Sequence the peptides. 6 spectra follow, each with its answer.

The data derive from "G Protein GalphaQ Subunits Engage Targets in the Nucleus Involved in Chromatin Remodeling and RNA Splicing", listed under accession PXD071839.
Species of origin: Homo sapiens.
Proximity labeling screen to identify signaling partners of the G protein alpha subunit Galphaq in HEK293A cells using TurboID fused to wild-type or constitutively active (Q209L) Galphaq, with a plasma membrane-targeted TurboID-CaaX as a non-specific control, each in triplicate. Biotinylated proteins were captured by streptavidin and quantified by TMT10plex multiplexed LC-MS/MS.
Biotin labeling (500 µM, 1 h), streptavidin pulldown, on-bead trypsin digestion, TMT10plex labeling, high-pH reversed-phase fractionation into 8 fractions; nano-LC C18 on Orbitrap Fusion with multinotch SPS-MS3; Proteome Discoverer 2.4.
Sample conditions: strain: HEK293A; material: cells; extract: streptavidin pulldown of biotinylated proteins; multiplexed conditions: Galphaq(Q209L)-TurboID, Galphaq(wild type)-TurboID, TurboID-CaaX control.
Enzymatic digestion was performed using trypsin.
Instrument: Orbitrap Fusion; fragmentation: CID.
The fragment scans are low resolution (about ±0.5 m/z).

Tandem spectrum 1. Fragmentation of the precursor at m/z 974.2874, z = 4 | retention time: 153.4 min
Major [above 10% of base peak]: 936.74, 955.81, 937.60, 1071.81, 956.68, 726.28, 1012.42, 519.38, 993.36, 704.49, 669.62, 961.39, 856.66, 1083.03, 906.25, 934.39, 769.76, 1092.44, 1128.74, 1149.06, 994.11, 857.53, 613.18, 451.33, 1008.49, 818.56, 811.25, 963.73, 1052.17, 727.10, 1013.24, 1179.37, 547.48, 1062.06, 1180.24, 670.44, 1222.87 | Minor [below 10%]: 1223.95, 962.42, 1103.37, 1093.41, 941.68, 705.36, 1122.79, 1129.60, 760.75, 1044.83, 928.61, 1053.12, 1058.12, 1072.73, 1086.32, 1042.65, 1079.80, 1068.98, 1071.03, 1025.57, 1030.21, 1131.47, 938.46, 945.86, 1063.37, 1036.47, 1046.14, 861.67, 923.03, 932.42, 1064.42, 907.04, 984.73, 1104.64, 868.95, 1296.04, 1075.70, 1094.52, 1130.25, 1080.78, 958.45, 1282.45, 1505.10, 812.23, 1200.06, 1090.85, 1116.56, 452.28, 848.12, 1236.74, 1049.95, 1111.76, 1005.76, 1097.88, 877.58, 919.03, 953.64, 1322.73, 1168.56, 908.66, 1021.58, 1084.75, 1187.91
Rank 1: [+304.2071]-TLPPAPVLMLLSTDGVLC[+57.0215]PFYMINQNPGVK[+304.2071] [0.90]
Peak assignments:
451.33,y1
452.28,y1 M+1
519.38,b2
704.49,y4
705.36,y4 M+1
818.56,y5
856.66,y12++
906.25,b15++
928.61,y6-H2O
936.74,y13++
955.81,b16++
1012.42,b17++
1071.03,y16++
1075.70,b8-H2O
1092.44,b18++
1128.74,y17++
1179.37,y18++
1222.87,y19++

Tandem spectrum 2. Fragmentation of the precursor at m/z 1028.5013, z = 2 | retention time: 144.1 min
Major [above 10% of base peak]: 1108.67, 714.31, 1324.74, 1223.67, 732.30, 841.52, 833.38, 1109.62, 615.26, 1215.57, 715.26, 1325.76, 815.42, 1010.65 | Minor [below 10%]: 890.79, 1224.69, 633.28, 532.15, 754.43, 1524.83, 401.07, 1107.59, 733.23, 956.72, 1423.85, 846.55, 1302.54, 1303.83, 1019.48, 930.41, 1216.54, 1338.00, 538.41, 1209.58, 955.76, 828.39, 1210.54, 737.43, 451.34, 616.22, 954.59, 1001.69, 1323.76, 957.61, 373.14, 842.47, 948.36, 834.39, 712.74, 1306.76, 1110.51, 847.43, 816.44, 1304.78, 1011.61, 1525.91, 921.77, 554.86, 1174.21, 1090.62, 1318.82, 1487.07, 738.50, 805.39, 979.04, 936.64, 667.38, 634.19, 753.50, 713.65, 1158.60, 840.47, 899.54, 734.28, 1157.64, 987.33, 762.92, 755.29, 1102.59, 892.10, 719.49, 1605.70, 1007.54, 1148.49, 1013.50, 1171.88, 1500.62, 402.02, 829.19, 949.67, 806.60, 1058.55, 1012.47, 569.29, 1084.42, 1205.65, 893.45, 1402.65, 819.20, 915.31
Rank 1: [+42.0106]-GDWMTVTDPGLSSESK[+304.2071] [0.99]
Peak assignments:
373.14,a3
401.07,b3
402.02,b3 M+1
451.34,y1
532.15,b4
538.41,y2
554.86,y8++
615.26,b5-H2O
633.28,b5
634.19,b5 M+1
667.38,y3
714.31,b6-H2O
715.26,b6-H2O M+1
732.30,b6
733.23,b6 M+1
737.43,y4-NH3
738.50,y4-NH3 M+1
754.43,y4
755.29,y4 M+1
805.39,a7
815.42,b7-H2O
816.44,b7-H2O M+1
833.38,b7
834.39,b7 M+1
841.52,y5
842.47,y5 M+1
930.41,b8-H2O
936.64,y6-H2O
948.36,b8
954.59,y6
979.04,y15++
1011.61,y7
1012.47,y7 M+1
1019.48,prec-H2O++
1090.62,y8-H2O
1108.67,y8
1109.62,y8 M+1
1215.57,b11
1216.54,b11 M+1
1223.67,y9
1224.69,y9 M+1
1302.54,b12
1306.76,y10-H2O
1324.74,y10
1325.76,y10 M+1
1423.85,y11
1500.62,b14-H2O
1524.83,y12
1525.91,y12 M+1
1605.70,b15

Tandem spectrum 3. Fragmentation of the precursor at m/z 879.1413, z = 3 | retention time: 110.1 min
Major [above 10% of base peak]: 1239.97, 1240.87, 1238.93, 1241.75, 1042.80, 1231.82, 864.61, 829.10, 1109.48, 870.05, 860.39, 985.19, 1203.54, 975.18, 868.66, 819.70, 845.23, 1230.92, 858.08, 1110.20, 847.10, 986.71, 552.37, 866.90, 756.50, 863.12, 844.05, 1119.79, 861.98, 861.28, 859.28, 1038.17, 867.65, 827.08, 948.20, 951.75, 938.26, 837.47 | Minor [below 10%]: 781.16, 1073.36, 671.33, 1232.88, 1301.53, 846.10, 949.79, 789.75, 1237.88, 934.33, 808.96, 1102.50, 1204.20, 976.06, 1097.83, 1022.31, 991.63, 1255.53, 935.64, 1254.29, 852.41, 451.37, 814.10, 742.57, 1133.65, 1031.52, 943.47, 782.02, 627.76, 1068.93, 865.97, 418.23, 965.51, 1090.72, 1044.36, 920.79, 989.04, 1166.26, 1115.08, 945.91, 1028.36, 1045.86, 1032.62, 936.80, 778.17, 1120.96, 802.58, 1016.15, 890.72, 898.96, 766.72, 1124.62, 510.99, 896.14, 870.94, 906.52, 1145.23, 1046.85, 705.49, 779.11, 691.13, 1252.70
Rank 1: [+304.2071]-LSSATANALYSSNLRDDTK[+304.2071] [0.90]
Peak assignments:
418.23,b1
451.37,y1
552.37,y2
844.05,y12++
985.19,b16++
1042.80,b17++
1109.48,y18++
1133.65,b9
1252.70,y8

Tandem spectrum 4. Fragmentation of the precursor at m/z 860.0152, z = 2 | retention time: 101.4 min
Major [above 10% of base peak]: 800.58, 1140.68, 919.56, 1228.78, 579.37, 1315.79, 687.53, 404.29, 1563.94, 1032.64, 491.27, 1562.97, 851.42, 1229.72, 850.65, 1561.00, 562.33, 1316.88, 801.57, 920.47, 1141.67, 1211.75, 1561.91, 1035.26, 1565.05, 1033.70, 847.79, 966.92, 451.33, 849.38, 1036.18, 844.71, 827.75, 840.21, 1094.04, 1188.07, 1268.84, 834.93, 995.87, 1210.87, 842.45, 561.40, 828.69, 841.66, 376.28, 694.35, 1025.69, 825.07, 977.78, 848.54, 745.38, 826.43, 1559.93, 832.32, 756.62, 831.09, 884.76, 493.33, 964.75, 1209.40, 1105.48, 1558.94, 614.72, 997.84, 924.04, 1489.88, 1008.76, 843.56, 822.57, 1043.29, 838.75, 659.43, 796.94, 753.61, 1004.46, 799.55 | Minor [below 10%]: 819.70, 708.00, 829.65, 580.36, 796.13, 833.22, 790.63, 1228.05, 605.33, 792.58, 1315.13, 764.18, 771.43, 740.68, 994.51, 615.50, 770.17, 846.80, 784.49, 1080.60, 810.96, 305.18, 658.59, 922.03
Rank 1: [+304.2071]-VSPVLGPADQK[+304.2071] [0.98]
Peak assignments:
376.28,a1
404.29,b1
451.33,y1
491.27,b2
561.40,y2-H2O
579.37,y2
580.36,y2 M+1
658.59,y10++
659.43,a4
687.53,b4
694.35,y3
800.58,b5
801.57,b5 M+1
851.42,prec-H2O++
919.56,y6
920.47,y6 M+1
1025.69,b8
1032.64,y7
1033.70,y7 M+1
1140.68,b9
1141.67,b9 M+1
1211.75,y9-NH3
1228.78,y9
1229.72,y9 M+1
1268.84,b10
1315.79,y10
1316.88,y10 M+1

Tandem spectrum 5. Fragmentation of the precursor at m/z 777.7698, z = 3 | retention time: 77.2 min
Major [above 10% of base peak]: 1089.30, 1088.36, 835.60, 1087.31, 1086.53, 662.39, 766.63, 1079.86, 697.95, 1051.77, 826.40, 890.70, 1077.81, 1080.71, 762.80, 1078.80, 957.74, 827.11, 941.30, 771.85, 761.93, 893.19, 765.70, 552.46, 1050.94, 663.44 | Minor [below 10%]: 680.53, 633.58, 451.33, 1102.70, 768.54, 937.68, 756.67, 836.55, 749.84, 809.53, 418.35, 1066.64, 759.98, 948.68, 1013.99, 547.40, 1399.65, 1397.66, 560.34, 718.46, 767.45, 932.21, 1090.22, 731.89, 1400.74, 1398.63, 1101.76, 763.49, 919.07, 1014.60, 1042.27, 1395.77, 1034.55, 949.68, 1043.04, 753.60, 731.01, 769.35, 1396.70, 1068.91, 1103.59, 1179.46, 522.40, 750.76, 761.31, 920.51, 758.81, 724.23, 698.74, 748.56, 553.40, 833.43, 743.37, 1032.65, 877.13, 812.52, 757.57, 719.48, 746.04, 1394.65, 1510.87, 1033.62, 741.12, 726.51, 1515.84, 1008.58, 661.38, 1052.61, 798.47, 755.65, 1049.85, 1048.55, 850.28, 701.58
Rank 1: [+304.2071]-LEDGNK[+304.2071]EQEQTK[+304.2071] [0.99]
Peak assignments:
418.35,b1
451.33,y1
547.40,b2
552.46,y2
553.40,y2 M+1
633.58,b6++
662.39,b3
663.44,b3 M+1
680.53,y3
697.95,b7++
761.93,b8++
771.85,prec-H2O+++
809.53,y4
826.40,b9++
833.43,b5
835.60,y9++
890.70,b10++
893.19,y10++
941.30,b11++
957.74,y11++
1066.64,y6
1394.65,b7

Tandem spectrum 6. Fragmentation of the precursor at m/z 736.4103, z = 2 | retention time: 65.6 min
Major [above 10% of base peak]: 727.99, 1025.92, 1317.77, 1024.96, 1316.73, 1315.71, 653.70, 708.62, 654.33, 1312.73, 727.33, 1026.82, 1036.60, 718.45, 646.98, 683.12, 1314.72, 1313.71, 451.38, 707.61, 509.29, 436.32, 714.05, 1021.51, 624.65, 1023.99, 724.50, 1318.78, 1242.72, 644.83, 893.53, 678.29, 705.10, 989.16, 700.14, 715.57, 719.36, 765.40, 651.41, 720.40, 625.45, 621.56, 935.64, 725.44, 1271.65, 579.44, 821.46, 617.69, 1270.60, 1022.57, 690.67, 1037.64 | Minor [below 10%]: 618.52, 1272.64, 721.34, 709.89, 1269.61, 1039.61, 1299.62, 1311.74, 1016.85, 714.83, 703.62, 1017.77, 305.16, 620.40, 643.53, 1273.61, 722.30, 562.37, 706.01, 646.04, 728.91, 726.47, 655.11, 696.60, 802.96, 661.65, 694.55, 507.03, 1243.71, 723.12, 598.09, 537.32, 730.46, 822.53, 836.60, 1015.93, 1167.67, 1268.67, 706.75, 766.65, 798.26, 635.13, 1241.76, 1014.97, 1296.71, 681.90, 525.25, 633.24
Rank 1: [+304.2071]-MTNNQQK[+304.2071] [0.99]
Peak assignments:
436.32,b1
451.38,y1
509.29,a2
537.32,b2
562.37,y2-NH3
579.44,y2
651.41,b3
707.61,y3
727.33,prec-H2O++
765.40,b4
821.46,y4
822.53,y4 M+1
893.53,b5
935.64,y5
1021.51,b6
1022.57,b6 M+1
1036.60,y6
1037.64,y6 M+1